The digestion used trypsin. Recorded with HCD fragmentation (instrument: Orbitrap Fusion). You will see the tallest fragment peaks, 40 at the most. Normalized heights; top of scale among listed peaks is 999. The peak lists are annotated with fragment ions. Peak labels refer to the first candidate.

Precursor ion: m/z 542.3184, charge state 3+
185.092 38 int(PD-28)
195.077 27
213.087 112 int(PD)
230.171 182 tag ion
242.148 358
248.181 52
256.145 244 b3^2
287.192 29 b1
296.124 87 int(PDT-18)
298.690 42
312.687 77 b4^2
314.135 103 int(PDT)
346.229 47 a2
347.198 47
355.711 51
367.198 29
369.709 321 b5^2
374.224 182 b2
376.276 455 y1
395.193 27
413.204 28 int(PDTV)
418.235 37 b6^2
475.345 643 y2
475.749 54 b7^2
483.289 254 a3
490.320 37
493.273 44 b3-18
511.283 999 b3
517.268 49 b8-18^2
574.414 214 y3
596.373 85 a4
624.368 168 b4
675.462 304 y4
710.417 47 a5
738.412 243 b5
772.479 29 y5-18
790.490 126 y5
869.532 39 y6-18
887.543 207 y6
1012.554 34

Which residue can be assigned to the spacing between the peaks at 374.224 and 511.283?
Spacing 137.059 -> histidine (H), residue mass 137.059.

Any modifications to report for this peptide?
Yes. On the peptide: a TMT 6/10/11-plex tag on the N-terminus and a TMT 6/10/11-plex tag on K11.

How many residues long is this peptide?
Its length is 11 residues.

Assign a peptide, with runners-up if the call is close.
1) [TMT6plex]-GSHINPDTVVK[TMT6plex], 99%

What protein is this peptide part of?
UDP-glycosyltransferase family 37 member A2 (Ugt37A2, Q9VG30), residues 313 to 323; the same sequence is also encoded elsewhere (other genes: 1).

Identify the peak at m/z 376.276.
The m/z 376.276 peak is y1, meaning the last residue (K), charge 1+.

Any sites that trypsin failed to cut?
No missed sites.

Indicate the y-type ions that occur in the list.
y1, y2, y3, y4, y5 and y6.